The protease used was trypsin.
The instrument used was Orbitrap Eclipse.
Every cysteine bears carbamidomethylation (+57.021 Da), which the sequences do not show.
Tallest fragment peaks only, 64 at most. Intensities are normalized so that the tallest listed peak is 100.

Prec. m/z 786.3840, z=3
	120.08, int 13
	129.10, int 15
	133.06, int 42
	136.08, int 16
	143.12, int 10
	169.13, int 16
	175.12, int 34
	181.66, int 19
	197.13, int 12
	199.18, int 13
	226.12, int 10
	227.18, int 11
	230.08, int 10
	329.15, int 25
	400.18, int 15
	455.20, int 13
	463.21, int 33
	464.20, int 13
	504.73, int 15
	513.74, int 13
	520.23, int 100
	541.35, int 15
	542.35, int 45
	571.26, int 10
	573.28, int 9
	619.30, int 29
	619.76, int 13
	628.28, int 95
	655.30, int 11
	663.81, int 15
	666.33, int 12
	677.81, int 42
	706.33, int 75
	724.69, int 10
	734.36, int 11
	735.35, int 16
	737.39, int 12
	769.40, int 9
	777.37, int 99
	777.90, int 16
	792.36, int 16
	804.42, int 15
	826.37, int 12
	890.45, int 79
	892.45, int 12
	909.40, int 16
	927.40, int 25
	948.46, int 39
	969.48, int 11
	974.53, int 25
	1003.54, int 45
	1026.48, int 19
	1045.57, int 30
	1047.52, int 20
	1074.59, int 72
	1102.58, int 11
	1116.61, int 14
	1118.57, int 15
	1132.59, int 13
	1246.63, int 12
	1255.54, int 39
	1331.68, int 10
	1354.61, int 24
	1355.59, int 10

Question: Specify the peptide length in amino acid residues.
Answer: It has 23 residues.

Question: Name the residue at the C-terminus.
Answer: Arginine, i.e. R.

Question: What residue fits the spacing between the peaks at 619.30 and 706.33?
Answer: With a residue mass of 87.03, serine (S) matches the gap of 87.03.

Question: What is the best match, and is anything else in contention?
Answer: AVAHATDCTVNDVILASVGGACR 0.99

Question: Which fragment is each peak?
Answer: y5 = 520.23, y8 = 777.37, b12(2+) = 628.28, y9 = 890.45, y7 = 706.33, y10 = 1003.54, b13(2+) = 677.81, b12 = 1255.54, y1 = 175.12, y4 = 463.21, y6 = 619.30, int VND = 329.15, b9 = 927.40, b13 = 1354.61, b10 = 1026.48, b9-H2O = 909.40, b10-H2O(2+) = 504.73, b12-NH3(2+) = 619.76, b9-H2O(2+) = 455.20, b9(2+) = 464.20, b10(2+) = 513.74, int IL-CO = 199.18, b7 = 666.33, b14(2+) = 734.36, int IL = 227.18, y13 = 1331.68, int ND = 230.08, a2 = 143.12
Likely interfering peptide: ITELAAGLTAGLDTAR, charge 2, m/z 786.93; its peaks: y8 = 804.42, y10 = 974.53, y11 = 1045.57, y12 = 1116.61